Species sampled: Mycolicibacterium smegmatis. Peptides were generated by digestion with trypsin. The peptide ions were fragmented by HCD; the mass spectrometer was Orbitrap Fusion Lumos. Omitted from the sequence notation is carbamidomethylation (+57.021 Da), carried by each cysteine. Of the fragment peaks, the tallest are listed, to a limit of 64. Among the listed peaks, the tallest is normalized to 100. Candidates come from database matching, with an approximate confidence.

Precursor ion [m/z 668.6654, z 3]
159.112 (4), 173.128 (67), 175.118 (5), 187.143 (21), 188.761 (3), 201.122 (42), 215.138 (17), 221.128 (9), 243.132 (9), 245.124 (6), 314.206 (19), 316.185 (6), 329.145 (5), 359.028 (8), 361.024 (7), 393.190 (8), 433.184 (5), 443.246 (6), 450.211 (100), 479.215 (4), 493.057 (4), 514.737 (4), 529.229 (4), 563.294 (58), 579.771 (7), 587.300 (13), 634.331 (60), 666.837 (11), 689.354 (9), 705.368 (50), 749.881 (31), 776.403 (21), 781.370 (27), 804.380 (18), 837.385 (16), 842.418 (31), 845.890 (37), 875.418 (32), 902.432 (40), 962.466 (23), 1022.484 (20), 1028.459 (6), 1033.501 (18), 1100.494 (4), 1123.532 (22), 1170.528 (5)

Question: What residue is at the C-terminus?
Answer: Arginine, i.e. R.

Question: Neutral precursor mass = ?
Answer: M = (m/z − 1.00728) × 3 = 2002.974 Da.

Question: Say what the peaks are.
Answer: 173.128 a2 | 175.118 y1 | 201.122 b2 | 243.132 internal LE | 245.124 y2-17 | 314.206 b3 | 329.145 internal ADAA | 393.190 y3 | 433.184 y4-17 | 443.246 b4 | 450.211 y4 | 563.294 y5 | 634.331 y6 | 666.837 y14(2+) | 705.368 y7 | 776.403 y8 | 781.370 y16(2+) | 845.890 y17(2+) | 902.432 y18(2+) | 962.466 y10 | 1033.501 y11

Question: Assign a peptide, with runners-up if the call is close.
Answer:
1) SLLENDGNKADAAAALGMSR | firm
Another precursor seems to contribute: TITFADGDTIGAR/2 at m/z 669.34, with 215.138 b2 | 316.185 b3 | 689.354 y7 | 804.380 y8 | 875.418 y9 | 1022.484 y10 | 1123.532 y11